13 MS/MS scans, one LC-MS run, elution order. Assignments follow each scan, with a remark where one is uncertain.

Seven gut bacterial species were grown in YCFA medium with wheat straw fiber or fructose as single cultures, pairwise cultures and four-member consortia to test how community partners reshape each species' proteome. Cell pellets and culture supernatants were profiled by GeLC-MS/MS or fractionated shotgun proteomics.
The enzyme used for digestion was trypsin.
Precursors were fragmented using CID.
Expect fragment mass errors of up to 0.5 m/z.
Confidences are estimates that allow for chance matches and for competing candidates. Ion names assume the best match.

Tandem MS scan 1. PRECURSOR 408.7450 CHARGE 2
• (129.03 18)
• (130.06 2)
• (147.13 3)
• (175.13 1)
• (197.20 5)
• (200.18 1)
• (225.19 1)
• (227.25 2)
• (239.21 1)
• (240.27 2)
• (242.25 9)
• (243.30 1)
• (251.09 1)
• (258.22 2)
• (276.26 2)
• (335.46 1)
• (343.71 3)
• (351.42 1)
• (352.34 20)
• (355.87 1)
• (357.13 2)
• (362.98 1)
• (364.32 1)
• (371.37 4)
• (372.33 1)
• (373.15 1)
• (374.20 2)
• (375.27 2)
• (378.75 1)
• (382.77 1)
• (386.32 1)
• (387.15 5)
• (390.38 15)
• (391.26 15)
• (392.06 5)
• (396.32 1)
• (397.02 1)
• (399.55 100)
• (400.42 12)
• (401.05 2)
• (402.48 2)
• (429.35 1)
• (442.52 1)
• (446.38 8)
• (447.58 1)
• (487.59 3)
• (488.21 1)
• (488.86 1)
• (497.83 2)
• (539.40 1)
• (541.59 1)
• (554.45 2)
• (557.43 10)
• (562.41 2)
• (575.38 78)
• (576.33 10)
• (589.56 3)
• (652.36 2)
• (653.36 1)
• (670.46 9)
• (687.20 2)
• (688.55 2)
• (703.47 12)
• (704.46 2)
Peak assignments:
| m/z | ion |
|---|---|
| 147.13 | y1 |
| 375.27 | y3 |
| 446.38 | y4 |
| 575.38 | y5 |
| 703.47 | y6 |
| 352.34 | y6++ |
| 242.25 | b2 |
| 371.37 | b3 |
| 670.46 | b6 |
| 557.43 | y5-H2O |
| 399.55 | precursor-H2O++ |
| 372.33 | b3 isotope |
| 576.33 | y5 isotope |
| 704.46 | y6 isotope |
First choice: IKEAVEK - probable, 85%
PTMs: none
Matched intensity: 65%

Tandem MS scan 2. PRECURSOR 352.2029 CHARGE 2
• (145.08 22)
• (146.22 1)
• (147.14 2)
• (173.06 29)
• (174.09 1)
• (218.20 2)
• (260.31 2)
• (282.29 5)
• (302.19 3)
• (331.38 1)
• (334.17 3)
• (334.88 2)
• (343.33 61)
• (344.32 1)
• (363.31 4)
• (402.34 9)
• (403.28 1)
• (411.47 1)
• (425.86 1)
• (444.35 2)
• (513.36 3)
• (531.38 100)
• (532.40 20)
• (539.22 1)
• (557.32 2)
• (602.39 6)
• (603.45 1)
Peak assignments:
| m/z | ion |
|---|---|
| 147.14 | y1 |
| 402.34 | y4 |
| 531.38 | y5 |
| 602.39 | y6 |
| 173.06 | b2 |
| 302.19 | b3 |
| 513.36 | y5-H2O |
| 145.08 | a2 |
| 343.33 | precursor-H2O++ |
| 403.28 | y4 isotope |
| 532.40 | y5 isotope |
| 603.45 | y6 isotope |
First choice: TAQ[Deamidated]AALK - secure, 99%
PTMs: deamidation on Q3
Matched intensity: 90%
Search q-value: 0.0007

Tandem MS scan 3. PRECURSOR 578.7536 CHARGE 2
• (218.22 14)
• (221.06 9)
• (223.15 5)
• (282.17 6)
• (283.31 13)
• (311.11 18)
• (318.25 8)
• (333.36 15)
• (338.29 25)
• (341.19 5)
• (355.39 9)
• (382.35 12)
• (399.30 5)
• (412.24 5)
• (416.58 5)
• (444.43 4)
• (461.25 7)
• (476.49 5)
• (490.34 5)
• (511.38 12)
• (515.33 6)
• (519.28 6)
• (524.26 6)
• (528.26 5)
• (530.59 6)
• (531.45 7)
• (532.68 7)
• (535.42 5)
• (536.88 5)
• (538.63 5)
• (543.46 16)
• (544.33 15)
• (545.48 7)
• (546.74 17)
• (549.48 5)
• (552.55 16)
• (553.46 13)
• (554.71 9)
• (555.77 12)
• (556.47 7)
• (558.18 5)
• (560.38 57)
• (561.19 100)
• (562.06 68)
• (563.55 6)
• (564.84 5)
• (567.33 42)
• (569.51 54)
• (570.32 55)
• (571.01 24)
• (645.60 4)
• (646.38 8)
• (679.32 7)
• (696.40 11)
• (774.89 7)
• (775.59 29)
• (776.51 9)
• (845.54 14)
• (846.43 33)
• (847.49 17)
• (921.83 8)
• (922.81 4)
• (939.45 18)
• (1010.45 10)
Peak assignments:
| m/z | ion |
|---|---|
| 218.22 | y2 |
| 333.36 | y3 |
| 461.25 | y4 |
| 646.38 | y6 |
| 775.59 | y7 |
| 846.43 | y8 |
| 311.11 | b2 |
| 382.35 | b3 |
| 511.38 | b4 |
| 696.40 | b6 |
| 939.45 | b8 |
| 1010.45 | b9 |
| 444.43 | y4-NH3 |
| 515.33 | y5-NH3 |
| 679.32 | b6-NH3 |
| 283.31 | a2 |
| 569.51 | precursor-H2O++ |
| 776.51 | y7 isotope |
| 847.49 | y8 isotope |
First choice: M[Oxidation]YAENAQN[Deamidated]AK - probable, 95%
PTMs: oxidation on M1 and deamidation on N8
Matched intensity: 31%
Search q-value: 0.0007
Taxon: Butyrivibrio fibrisolvens

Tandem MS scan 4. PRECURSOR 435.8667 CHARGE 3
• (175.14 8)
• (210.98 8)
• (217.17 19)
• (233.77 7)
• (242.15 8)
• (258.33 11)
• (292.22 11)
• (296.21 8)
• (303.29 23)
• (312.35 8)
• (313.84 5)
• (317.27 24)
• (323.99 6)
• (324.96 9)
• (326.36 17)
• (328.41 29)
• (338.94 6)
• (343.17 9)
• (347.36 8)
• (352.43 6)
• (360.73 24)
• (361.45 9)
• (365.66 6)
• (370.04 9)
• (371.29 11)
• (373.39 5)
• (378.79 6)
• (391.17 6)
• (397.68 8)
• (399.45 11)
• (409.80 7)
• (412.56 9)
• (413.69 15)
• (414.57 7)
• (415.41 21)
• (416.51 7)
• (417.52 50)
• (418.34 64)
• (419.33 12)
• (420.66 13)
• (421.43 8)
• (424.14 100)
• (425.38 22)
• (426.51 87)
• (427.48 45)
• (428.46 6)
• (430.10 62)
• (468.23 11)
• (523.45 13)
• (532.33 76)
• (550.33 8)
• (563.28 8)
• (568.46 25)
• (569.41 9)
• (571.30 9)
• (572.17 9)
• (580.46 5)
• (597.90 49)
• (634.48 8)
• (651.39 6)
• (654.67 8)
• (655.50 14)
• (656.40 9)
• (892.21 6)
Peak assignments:
| m/z | ion |
|---|---|
| 568.46 | y4 |
| 655.50 | y5 |
| 328.41 | y5++ |
| 378.79 | y6++ |
| 292.22 | b2 |
| 550.33 | b4 |
| 651.39 | b5 |
| 326.36 | b5++ |
| 580.46 | b9++ |
| 258.33 | y2-H2O |
| 532.33 | b4-H2O |
| 634.48 | b5-NH3 |
| 317.27 | b5-H2O++ |
| 370.04 | b6++ or y6-H2O++ |
| 430.10 | precursor-H2O+++ |
| 569.41 | y4 isotope |
First choice: YKEETSEYQ[Deamidated]K - probable, 95%
PTMs: deamidation on Q9
Matched intensity: 28%
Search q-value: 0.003
Taxon: Butyrivibrio fibrisolvens

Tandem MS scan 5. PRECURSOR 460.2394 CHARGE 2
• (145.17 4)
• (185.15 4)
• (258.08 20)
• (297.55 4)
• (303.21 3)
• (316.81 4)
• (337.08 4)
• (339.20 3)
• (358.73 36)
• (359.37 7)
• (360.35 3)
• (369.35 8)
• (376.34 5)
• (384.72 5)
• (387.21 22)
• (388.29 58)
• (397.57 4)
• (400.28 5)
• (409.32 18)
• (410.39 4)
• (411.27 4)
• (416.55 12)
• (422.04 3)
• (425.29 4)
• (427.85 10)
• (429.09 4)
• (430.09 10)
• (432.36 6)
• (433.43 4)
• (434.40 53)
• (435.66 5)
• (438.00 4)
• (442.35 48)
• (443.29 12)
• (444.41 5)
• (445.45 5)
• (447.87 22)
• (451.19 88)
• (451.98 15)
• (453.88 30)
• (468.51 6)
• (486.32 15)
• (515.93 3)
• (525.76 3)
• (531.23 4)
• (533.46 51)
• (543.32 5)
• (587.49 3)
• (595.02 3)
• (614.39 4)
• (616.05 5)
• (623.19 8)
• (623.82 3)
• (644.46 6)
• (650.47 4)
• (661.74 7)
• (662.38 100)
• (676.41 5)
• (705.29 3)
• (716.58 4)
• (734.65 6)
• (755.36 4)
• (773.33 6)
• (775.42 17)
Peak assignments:
| m/z | ion |
|---|---|
| 434.40 | y4 |
| 533.46 | y5 |
| 662.38 | y6 |
| 775.42 | y7 |
| 388.29 | y7++ |
| 145.17 | b2 |
| 258.08 | b3 |
| 387.21 | b4 |
| 486.32 | b5 |
| 543.32 | b6 |
| 773.33 | b8 |
| 369.35 | b4-H2O |
| 755.36 | b8-H2O |
| 451.19 | precursor-H2O++ |
First choice: SGIEVGTQ[Deamidated]K - probable, 95%
PTMs: deamidation on Q8
Matched intensity: 54%
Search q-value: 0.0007
Taxon: Butyrivibrio fibrisolvens

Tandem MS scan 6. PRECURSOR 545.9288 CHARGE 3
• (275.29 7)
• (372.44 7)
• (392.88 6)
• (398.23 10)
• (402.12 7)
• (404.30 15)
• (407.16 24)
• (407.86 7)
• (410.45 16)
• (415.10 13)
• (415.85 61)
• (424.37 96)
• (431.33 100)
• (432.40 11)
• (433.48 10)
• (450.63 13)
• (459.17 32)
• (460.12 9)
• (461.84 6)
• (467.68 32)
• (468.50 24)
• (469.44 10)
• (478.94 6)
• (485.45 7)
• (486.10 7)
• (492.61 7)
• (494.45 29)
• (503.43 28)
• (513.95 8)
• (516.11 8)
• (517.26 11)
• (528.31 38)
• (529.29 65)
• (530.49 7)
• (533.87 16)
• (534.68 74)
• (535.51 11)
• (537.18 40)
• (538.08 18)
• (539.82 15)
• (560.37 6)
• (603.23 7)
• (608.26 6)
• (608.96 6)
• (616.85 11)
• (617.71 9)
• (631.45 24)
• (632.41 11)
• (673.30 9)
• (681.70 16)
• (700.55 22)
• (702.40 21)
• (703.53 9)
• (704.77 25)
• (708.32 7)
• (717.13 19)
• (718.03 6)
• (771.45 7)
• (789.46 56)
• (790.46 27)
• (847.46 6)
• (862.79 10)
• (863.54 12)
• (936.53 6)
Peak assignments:
| m/z | ion |
|---|---|
| 275.29 | y3 |
| 404.30 | y4 |
| 631.45 | y6 |
| 702.40 | y7 |
| 789.46 | y8 |
| 936.53 | y9 |
| 704.77 | y13++ |
| 847.46 | b7 |
| 424.37 | b7++ |
| 467.68 | b8++ |
| 503.43 | b9++ |
| 560.37 | b10++ |
| 616.85 | b11++ |
| 681.70 | b12++ |
| 717.13 | b13++ |
| 771.45 | y8-H2O |
| 494.45 | b9-H2O++ |
| 632.41 | y6 isotope |
| 703.53 | y7 isotope |
| 790.46 | y8 isotope |
First choice: ARDN[Deamidated]QNFSANLEAGK - outside chance, 35%; or ARDNQN[Deamidated]FSANLEAGK - outside chance, 30%; or ARDNQ[Deamidated]NFSANLEAGK - outside chance, 30%
Localization is not certain.
Taxon: Butyrivibrio fibrisolvens

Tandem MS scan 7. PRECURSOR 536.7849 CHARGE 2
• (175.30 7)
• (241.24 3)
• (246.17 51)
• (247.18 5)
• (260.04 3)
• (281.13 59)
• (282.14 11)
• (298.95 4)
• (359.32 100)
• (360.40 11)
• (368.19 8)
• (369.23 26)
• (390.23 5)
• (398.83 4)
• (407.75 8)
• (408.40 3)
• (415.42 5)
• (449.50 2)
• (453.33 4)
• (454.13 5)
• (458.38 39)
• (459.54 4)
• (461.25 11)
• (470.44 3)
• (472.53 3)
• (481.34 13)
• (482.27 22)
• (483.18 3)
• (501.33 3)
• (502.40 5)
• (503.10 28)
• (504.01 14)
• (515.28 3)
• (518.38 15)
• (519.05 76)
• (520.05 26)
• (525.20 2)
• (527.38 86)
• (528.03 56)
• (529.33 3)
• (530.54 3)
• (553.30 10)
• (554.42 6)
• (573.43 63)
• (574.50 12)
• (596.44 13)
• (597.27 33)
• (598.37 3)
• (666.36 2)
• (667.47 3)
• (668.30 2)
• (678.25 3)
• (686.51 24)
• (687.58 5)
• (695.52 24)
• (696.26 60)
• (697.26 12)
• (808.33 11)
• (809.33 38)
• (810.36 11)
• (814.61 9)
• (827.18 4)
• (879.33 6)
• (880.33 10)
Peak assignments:
| m/z | ion |
|---|---|
| 175.30 | y1 |
| 246.17 | y2 |
| 359.32 | y3 |
| 458.38 | y4 |
| 573.43 | y5 |
| 686.51 | y6 |
| 814.61 | y7 |
| 241.24 | b2-H2O |
| 369.23 | b3-H2O |
| 482.27 | b4-H2O |
| 597.27 | b5-H2O |
| 527.38 | precursor-H2O++ |
| 360.40 | y3 isotope |
| 459.54 | y4 isotope |
| 574.50 | y5 isotope |
| 687.58 | y6 isotope |
First choice: EQ[Deamidated]QLDVIAR - probable, 90%; or EQ[Deamidated]QLDVLAR - outside chance, 10%
I/L variants: identical fragment masses.
PTMs: deamidation on Q2
Matched intensity: 45%
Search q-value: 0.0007

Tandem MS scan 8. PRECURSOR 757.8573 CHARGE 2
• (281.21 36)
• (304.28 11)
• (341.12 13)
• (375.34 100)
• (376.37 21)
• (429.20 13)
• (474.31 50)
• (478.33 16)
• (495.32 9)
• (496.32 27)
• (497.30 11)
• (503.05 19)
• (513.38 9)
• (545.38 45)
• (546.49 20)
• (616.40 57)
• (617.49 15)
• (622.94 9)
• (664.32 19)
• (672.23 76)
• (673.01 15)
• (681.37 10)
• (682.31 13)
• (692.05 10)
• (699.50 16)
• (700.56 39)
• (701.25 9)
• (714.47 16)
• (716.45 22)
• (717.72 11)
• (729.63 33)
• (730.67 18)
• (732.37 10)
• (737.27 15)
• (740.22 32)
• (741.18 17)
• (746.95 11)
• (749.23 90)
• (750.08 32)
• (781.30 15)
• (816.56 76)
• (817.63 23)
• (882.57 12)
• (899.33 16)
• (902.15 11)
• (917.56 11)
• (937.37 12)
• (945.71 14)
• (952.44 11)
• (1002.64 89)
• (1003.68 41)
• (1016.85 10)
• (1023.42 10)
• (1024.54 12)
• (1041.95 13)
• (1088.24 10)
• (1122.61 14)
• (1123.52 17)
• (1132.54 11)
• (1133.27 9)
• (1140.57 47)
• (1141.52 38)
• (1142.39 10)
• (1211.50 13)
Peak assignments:
| m/z | ion |
|---|---|
| 304.28 | y2 |
| 375.34 | y3 |
| 474.31 | y4 |
| 545.38 | y5 |
| 616.40 | y6 |
| 729.63 | y7 |
| 816.56 | y8 |
| 945.71 | y9 |
| 1002.64 | y10 |
| 672.23 | y13++ |
| 700.56 | y14++ |
| 513.38 | b5 |
| 899.33 | b9 |
| 1140.57 | b12 |
| 1211.50 | b13 |
| 495.32 | b5-H2O |
| 496.32 | b5-NH3 |
| 681.37 | b7-H2O |
| 682.31 | b7-NH3 |
| 952.44 | b10-H2O |
| 1023.42 | b11-H2O |
| 1024.54 | b11-NH3 |
| 1122.61 | b12-H2O |
| 1123.52 | b12-NH3 |
| 749.23 | precursor-H2O++ |
| 376.37 | y3 isotope |
| 497.30 | b5-NH3 isotope |
| 546.49 | y5 isotope |
| 617.49 | y6 isotope |
| 730.67 | y7 isotope |
| 817.63 | y8 isotope |
| 1003.68 | y10 isotope |
| 1141.52 | b12 isotope |
First choice: N[Deamidated]GPNEGESLAAVAER - probable, 85%; or NGPN[Deamidated]EGESLAAVAER - outside chance, 5%
Localization is not certain.
PTMs: deamidation on N1
Matched intensity: 70%
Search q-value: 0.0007
Taxon: Butyrivibrio fibrisolvens

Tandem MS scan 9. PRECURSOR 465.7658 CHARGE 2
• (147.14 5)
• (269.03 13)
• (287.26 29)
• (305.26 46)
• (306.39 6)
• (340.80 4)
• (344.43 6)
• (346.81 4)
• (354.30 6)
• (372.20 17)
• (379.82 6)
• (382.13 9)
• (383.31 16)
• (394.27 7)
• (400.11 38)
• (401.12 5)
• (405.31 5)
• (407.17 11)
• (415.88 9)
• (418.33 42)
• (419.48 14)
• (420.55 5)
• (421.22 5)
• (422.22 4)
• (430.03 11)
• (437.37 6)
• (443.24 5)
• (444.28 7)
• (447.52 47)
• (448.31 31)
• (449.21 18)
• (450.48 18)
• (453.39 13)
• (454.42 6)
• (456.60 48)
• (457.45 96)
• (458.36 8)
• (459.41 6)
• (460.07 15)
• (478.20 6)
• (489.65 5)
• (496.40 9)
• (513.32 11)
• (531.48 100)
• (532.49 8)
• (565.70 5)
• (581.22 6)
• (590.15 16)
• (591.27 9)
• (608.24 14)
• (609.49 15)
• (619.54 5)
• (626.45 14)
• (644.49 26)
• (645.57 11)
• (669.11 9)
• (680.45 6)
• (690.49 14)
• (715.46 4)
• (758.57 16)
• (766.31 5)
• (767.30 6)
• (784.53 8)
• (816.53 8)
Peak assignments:
| m/z | ion |
|---|---|
| 147.14 | y1 |
| 305.26 | y3 |
| 418.33 | y4 |
| 531.48 | y5 |
| 644.49 | y6 |
| 758.57 | y7 |
| 379.82 | y7++ |
| 400.11 | b4 |
| 513.32 | b5 |
| 626.45 | b6 |
| 784.53 | b8 |
| 383.31 | b4-NH3 |
| 496.40 | b5-NH3 |
| 609.49 | b6-NH3 |
| 287.26 | b3 or y3-H2O |
| 456.60 | precursor-H2O++ |
| 401.12 | b4 isotope |
| 419.48 | y4 isotope |
| 532.49 | y5 isotope |
| 645.57 | y6 isotope |
First choice: N[Deamidated]GNILLGTK - probable, 90%
PTMs: deamidation on N1
Matched intensity: 47%
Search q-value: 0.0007
Taxon: Butyrivibrio fibrisolvens

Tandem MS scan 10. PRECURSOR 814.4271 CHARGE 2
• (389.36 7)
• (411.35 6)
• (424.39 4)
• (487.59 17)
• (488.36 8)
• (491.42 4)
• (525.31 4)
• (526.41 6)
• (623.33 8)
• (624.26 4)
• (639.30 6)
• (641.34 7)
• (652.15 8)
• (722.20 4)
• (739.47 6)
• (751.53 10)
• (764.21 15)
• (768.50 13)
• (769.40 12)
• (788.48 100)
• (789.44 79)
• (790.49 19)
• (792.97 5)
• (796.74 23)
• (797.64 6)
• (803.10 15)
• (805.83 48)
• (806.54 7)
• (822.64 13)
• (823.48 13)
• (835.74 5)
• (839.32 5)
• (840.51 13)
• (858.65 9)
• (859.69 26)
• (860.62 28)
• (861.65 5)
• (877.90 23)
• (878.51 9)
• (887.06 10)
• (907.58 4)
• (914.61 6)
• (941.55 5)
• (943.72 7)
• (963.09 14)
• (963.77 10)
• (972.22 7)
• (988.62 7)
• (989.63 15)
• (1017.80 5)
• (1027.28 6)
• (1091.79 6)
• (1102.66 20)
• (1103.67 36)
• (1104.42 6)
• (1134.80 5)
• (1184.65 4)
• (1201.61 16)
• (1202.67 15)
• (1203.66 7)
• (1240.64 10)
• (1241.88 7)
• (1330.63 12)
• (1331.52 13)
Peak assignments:
| m/z | ion |
|---|---|
| 788.48 | y7 |
| 859.69 | y8 |
| 988.62 | y9 |
| 1103.67 | y10 |
| 1202.67 | y11 |
| 1330.63 | y12 |
| 764.21 | y14++ |
| 525.31 | b5 |
| 840.51 | b8 |
| 1240.64 | b12 |
| 1184.65 | y11-H2O |
| 623.33 | b6-NH3 |
| 751.53 | b7-H2O |
| 805.83 | precursor-H2O++ |
| 1203.66 | y11 isotope |
| 1331.52 | y12 isotope |
First choice: TPVQVN[Deamidated]EAPGFVVNR - uncertain, 40%; or TPVQ[Deamidated]VNEAPGFVVNR - outside chance, 35%; or TPVQVNEAPGFVVN[Deamidated]R - outside chance, 15%
Localization is not certain.
Taxon: Butyrivibrio fibrisolvens

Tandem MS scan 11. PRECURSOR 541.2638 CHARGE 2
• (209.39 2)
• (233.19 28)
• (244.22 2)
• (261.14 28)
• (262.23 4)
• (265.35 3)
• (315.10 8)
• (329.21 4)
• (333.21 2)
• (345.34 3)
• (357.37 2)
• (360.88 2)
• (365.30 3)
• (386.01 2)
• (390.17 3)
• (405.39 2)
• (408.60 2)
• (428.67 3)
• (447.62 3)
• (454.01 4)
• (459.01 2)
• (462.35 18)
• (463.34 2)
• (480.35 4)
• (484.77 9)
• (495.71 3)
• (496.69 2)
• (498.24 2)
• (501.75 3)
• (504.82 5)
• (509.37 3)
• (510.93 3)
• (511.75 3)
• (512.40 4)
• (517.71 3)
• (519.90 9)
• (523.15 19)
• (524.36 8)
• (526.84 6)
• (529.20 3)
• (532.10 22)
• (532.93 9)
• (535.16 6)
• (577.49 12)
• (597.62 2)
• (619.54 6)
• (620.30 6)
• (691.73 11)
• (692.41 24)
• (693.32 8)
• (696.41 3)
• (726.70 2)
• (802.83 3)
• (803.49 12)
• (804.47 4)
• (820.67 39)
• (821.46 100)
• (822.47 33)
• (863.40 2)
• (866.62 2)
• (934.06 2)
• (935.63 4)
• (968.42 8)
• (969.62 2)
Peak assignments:
| m/z | ion |
|---|---|
| 365.30 | y3 |
| 462.35 | y4 |
| 577.49 | y5 |
| 692.41 | y6 |
| 821.46 | y7 |
| 968.42 | y8 |
| 484.77 | y8++ |
| 261.14 | b2 |
| 390.17 | b3 |
| 620.30 | b5 |
| 935.63 | b8 |
| 803.49 | y7-H2O |
| 233.19 | a2 |
| 532.10 | precursor-H2O++ |
| 463.34 | y4 isotope |
| 693.32 | y6 isotope |
| 822.47 | y7 isotope |
| 969.62 | y8 isotope |
First choice: IFEN[Deamidated]DPFAK - secure, 99%
PTMs: deamidation on N4
Matched intensity: 60%
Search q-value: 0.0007

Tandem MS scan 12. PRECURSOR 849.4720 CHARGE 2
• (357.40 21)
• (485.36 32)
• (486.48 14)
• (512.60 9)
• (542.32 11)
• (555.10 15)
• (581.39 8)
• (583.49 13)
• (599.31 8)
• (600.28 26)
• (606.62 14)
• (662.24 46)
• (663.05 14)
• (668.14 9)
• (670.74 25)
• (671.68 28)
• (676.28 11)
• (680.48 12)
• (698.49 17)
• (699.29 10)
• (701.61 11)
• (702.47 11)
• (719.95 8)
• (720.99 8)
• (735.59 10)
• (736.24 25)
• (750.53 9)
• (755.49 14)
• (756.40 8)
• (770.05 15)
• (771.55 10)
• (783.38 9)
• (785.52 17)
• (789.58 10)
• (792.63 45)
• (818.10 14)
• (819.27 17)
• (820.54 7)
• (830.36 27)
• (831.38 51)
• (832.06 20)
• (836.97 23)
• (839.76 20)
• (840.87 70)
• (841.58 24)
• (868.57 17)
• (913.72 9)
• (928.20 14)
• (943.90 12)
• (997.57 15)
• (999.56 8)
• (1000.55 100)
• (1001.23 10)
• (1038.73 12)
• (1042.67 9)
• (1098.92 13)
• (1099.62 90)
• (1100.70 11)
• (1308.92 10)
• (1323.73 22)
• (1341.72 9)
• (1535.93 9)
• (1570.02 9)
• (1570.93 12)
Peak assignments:
| m/z | ion |
|---|---|
| 357.40 | y3 |
| 485.36 | y4 |
| 600.28 | y5 |
| 701.61 | y6 |
| 830.36 | y7 |
| 1000.55 | y9 |
| 1099.62 | y10 |
| 735.59 | y13++ |
| 599.31 | b5 |
| 698.49 | b6 |
| 755.49 | b7 |
| 868.57 | b8 |
| 997.57 | b9 |
| 1341.72 | b12 |
| 581.39 | b5-H2O |
| 680.48 | b6-H2O |
| 1323.73 | b12-H2O or y12-NH3 |
| 840.87 | precursor-H2O++ |
| 486.48 | y4 isotope |
| 699.29 | b6 isotope |
| 756.40 | b7 isotope |
| 1100.70 | y10 isotope |
First choice: DLEQIVGLQ[Deamidated]TDKPLK - secure, 98%
PTMs: deamidation on Q9
Matched intensity: 45%
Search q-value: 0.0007

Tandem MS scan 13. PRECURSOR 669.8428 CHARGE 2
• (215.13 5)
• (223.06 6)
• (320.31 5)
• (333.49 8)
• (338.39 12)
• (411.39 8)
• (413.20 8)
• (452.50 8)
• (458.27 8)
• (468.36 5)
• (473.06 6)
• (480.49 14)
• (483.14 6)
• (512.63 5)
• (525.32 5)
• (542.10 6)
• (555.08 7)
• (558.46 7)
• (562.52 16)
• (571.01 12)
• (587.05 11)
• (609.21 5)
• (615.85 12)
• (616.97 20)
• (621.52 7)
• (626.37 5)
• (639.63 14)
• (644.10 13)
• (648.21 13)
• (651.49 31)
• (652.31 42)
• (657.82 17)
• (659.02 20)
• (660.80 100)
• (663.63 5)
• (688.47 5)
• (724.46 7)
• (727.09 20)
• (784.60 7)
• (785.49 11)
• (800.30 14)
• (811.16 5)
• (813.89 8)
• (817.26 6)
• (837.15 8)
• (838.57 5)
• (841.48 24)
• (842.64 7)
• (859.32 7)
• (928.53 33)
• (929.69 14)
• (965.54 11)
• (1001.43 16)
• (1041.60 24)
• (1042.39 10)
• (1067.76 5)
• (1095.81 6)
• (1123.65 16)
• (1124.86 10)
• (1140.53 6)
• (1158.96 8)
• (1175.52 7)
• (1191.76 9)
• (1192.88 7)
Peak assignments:
| m/z | ion |
|---|---|
| 333.49 | y2 |
| 480.49 | y3 |
| 724.46 | y5 |
| 965.54 | y7 |
| 1123.65 | y9 |
| 562.52 | y9++ |
| 215.13 | b2 |
| 1191.76 | b10 |
| 841.48 | b8-NH3 |
| 660.80 | precursor-H2O++ |
| 842.64 | b8-NH3 isotope |
| 1192.88 | b10 isotope |
First choice: LTASQIEDFWK via the M+1 peak - secure, 99%
PTMs: none
Matched intensity: 28%
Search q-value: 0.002
Taxon: Butyrivibrio fibrisolvens